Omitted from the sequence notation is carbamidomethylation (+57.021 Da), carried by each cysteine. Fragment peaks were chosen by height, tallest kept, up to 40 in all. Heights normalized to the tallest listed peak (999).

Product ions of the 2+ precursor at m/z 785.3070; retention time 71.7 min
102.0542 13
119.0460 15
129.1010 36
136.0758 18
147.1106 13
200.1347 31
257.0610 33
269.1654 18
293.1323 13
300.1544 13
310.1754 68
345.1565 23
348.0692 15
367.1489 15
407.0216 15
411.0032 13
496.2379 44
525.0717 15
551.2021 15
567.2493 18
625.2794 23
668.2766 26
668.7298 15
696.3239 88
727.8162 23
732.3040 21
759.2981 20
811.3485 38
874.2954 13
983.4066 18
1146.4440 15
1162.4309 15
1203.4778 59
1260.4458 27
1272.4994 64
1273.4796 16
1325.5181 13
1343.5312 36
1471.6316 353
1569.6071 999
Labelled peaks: imm(E) (102.0542), y1-H2O (129.1010), imm(Y) (136.0758), y1 (147.1106), b3-H3PO4 (269.1654), y2 (310.1754), y4 (496.2379), y5 (625.2794), y6 (696.3239), y7 (811.3485), b8 (874.2954), y9 (983.4066), y10 (1146.4440), y11 (1203.4778), b12 (1260.4458), y12-H3PO4 (1272.4994), b13-H3PO4 (1325.5181), y13-H3PO4 (1343.5312), p (1569.6071)
Top candidate: KAS[Phospho]GYGDDAEGEYK
Chance of being right: 0.99
Modified residues: phosphorylation on S3 | Molecular formula: C63H93N16O29P | Calculated mass: 1568.6032 Da | Precursor mass error: -2.4 ppm | Share of listed intensity explained: 69% | Bond coverage: 9 of 13 | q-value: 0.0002 | Precursor neutral mass: 1568.599 Da

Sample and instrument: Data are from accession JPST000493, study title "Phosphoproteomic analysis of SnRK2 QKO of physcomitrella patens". Digestion was done with trypsin. Acquisition instrument: TripleTOF 5600.